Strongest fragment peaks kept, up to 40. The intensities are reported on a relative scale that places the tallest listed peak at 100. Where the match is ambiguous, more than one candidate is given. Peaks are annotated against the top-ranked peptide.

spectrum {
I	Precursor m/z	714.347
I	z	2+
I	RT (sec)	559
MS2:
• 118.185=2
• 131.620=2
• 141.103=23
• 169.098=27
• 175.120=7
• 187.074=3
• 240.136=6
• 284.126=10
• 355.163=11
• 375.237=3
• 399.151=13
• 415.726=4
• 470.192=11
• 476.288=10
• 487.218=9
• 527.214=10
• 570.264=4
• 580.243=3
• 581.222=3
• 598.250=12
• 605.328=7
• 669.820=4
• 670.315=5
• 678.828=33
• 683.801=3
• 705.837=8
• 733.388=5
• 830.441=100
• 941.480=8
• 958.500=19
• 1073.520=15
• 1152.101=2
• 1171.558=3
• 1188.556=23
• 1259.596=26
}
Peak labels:
175.120 → y1
375.237 → y3
476.288 → y4
605.328 → y5
733.388 → y6
830.441 → y7
415.726 → y7++
958.500 → y8
1073.520 → y9
1188.556 → y10
1259.596 → y11
678.828 → y12++
169.098 → b2
240.136 → b3
355.163 → b4
470.192 → b5
598.250 → b6
941.480 → y8-NH3
669.820 → y12-H2O++
670.315 → y12-NH3++
580.243 → b6-H2O
581.222 → b6-NH3
141.103 → a2
705.837 → precursor-NH3++
187.074 → int. AD
284.126 → int. PAD
399.151 → int. PADD
527.214 → int. PADDQ
Peptide matches:
#1 APADDQPQETTVR (near certain, 99%)
PTMs: none; Calculated mass: 1426.6688 Da; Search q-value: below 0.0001; Protein: Yip1 domain-containing protein (C3Y92_18430, A0A4P6HQN7); Position in protein: 303-315

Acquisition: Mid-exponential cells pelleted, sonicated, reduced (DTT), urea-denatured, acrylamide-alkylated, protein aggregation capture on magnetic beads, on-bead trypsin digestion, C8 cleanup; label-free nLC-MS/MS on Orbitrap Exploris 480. Sample conditions: material: cells; genotype: wild type; treatment: electron donor: ethanol; dose: 20 mM; medium: sulfate basal medium with cobalt and vitamin B12; time: mid-exponential phase. Protease used: trypsin. The instrument in this experiment was Orbitrap Exploris 480; ions were fragmented by HCD.